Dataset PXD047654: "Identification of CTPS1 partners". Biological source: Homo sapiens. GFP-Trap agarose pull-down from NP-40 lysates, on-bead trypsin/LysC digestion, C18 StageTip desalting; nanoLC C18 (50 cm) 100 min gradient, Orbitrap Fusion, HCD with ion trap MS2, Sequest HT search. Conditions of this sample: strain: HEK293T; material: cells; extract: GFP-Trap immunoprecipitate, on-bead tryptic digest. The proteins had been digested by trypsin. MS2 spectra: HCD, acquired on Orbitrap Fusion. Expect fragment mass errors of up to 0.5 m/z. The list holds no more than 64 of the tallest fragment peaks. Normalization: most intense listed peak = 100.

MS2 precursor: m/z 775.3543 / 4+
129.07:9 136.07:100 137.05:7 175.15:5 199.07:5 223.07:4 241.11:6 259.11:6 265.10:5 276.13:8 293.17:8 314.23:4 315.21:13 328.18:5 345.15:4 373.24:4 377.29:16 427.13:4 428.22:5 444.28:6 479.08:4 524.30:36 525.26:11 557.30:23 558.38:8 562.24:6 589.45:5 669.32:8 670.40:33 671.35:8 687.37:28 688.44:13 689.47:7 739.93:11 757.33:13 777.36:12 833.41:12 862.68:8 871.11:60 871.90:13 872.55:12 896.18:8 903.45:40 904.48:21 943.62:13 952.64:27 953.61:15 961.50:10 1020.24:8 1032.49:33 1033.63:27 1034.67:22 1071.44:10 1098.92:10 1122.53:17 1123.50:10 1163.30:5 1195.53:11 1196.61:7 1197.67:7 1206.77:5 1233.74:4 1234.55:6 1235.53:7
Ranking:
- KEDALLYQSKGYNDDYYEESYFTTR, almost certain, 99%
Modified residues: none
Formula: C139H196N32O49
Share of listed intensity explained: 71%
Bond coverage: 17 of 24
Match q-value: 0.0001
From protein: Emerin (EMD, P50402)
Species: Homo sapiens
Annotation:
136.07  imm Y
175.15  y1
241.11  b2-NH3
259.11  y2-NH3
276.13  y2
345.15  a3
373.24  b3
377.29  y3
427.13  b4-NH3
444.28  b4
524.30  y4
525.26  y4 M+1
557.30  b5
558.38  b5 M+1
669.32  y5-H2O
670.40  b6
671.35  b6 M+1
687.37  y5
688.44  y5 M+1
757.33  y6-NH3
833.41  b7
871.11  b15++
903.45  y7
904.48  y7 M+1
943.62  b16-H2O++ or b8-H2O
952.64  b16++
961.50  b8
1032.49  y8
1033.63  y8 M+1
1098.92  b18++
1163.30  b19++
1195.53  y9
1196.61  y9 M+1
1233.74  b11